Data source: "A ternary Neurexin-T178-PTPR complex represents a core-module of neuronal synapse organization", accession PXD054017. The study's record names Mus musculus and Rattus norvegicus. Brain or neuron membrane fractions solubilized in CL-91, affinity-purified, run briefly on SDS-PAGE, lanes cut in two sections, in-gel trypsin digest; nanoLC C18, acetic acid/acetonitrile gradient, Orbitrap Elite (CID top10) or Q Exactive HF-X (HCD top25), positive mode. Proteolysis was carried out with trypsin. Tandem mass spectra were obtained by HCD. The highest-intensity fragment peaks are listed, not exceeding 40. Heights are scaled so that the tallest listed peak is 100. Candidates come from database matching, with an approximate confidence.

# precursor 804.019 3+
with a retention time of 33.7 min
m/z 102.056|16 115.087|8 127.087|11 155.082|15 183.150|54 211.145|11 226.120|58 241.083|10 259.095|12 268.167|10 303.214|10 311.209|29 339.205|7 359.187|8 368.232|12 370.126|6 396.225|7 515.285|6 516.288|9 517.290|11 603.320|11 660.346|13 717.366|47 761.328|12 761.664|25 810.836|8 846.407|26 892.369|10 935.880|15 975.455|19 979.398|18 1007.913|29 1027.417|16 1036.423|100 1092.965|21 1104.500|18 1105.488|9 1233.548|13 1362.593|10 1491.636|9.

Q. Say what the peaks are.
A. 303.214 = y2, 603.320 = y6, 660.346 = y7, 717.366 = y8, 359.187 = y8++, 846.407 = y9, 975.455 = y10, 1104.500 = y11, 1233.548 = y12, 1362.593 = y13, 1491.636 = y14, 810.836 = y15++, 892.369 = y16++, 935.880 = y17++, 979.398 = y18++, 1007.913 = y19++, 1036.423 = y20++, 1092.965 = y21++, 761.328 = y22+++, 226.120 = b3, 339.205 = b4, 396.225 = b5, 1027.417 = y20-H2O++, 311.209 = a4, 368.232 = a5, 127.087 = int. GP-CO, 155.082 = int. GP, 183.150 = int. PL-CO, 211.145 = int. PL, 241.083 = int. EE-H2O, 259.095 = int. EE, 268.167 = int. GPL, 102.056 = imm E, 761.664 = y22+++ M+1

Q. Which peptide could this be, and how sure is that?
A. AGPLGGSSYEEEEEEEGGGGGERK [very high, 99%]